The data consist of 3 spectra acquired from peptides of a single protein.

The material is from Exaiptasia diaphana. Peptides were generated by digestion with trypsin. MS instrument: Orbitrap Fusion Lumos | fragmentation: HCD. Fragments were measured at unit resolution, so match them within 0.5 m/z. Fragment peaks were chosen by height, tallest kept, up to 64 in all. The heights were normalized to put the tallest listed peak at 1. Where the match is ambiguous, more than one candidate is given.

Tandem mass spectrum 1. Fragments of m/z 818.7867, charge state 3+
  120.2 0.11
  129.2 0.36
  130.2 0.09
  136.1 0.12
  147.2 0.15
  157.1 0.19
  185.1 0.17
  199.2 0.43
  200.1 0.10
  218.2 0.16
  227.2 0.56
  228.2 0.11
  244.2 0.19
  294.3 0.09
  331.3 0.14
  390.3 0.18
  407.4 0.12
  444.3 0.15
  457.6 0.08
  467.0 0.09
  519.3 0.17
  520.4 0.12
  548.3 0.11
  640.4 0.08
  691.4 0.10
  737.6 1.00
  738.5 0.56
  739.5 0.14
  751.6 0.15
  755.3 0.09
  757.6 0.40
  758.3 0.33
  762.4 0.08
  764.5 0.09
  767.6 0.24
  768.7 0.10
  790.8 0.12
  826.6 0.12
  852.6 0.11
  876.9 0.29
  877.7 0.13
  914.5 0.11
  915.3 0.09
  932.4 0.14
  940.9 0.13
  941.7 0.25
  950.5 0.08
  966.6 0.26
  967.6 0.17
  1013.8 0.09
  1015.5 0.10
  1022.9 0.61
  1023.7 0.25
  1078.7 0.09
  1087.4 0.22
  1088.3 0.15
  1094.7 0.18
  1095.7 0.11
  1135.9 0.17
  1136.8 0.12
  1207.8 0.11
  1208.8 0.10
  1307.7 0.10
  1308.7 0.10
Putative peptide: LAPEYETAATSLLKNDPPVLLAK
Reliability: 99%
Peak annotations:
- 129.2: y1-H2O
- 136.1: immonium Y
- 147.2: y1
- 157.1: a2
- 185.1: b2
- 218.2: y2
- 331.3: y3
- 444.3: y4
- 640.4: y6
- 737.6: y7
- 738.5: y7 isotope
- 755.3: y14++
- 757.6: y21+++
- 790.8: y15++
- 852.6: y8
- 876.9: y17++
- 940.9: y18++
- 966.6: y9
- 967.6: y9 isotope
- 1022.9: y19++
- 1087.4: y20++
- 1094.7: y10
- 1095.7: y10 isotope
- 1135.9: y21++
- 1207.8: y11
- 1208.8: y11 isotope

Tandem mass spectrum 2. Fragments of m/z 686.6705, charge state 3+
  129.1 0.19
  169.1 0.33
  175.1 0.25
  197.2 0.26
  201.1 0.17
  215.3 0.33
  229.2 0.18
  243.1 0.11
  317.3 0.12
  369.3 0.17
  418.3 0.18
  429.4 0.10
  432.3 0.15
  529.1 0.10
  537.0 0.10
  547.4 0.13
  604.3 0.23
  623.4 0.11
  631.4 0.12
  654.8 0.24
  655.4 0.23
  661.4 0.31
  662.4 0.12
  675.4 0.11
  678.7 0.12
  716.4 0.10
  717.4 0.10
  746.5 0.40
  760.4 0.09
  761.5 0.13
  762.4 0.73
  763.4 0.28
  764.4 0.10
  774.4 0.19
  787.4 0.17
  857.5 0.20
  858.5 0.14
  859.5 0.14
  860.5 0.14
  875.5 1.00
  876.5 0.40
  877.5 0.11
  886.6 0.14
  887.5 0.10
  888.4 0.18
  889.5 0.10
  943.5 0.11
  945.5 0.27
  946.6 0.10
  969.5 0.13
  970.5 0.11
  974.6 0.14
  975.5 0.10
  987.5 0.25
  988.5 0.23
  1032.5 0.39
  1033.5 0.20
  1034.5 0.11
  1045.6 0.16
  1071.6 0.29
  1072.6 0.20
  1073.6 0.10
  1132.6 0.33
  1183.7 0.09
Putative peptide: LDEDKDAVTPVITNEAGDR
Reliability: 99%
Peak annotations:
- 175.1: y1
- 229.2: b2
- 418.3: y4
- 547.4: y5
- 661.4: y6
- 662.4: y6 isotope
- 716.4: b6
- 762.4: y7
- 763.4: y7 isotope
- 787.4: b7
- 875.5: y8
- 876.5: y8 isotope
- 886.6: b8
- 887.5: b8 isotope
- 969.5: b9-H2O
- 974.6: y9
- 975.5: y9 isotope
- 987.5: b9
- 1071.6: y10
- 1072.6: y10 isotope
- 1183.7: b11

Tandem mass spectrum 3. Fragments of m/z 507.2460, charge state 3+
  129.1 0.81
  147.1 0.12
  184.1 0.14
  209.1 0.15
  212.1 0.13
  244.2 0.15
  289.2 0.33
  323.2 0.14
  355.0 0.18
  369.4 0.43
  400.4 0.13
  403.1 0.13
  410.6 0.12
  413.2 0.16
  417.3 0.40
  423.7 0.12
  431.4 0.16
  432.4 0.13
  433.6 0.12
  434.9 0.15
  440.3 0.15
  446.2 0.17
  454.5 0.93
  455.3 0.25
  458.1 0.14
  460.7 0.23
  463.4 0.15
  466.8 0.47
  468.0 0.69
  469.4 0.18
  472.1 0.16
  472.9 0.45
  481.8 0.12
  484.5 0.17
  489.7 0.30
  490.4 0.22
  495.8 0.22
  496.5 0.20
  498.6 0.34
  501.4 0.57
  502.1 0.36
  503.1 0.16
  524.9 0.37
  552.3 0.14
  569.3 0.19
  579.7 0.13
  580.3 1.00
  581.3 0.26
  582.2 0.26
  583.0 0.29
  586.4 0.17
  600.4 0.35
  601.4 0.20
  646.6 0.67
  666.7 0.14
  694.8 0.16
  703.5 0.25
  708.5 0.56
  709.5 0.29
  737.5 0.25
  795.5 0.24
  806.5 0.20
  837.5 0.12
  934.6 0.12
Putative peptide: NNKDNPEKYQGGR
Reliability: 99%
Peak annotations:
- 212.1: b2-NH3
- 289.2: y3
- 355.0: y6++
- 417.3: y4
- 468.0: y8++
- 472.1: b4
- 501.4: precursor-H2O+++
- 524.9: y9++
- 552.3: b9++
- 569.3: b5-NH3
- 580.3: y5
- 581.3: y5 isotope
- 586.4: b5
- 646.6: y11++
- 703.5: y12++
- 708.5: y6
- 709.5: y6 isotope
- 837.5: y7
- 934.6: y8

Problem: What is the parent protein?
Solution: Protein disulfide-isomerase (A0A913YKW8).

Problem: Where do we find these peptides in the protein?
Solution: LAPEYETAATSLLKNDPPVLLAK (891-913), LDEDKDAVTPVITNEAGDR (1146-1164), NNKDNPEKYQGGR (1286-1298).

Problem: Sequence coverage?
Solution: Out of 1328 residues, 55; that is 4%.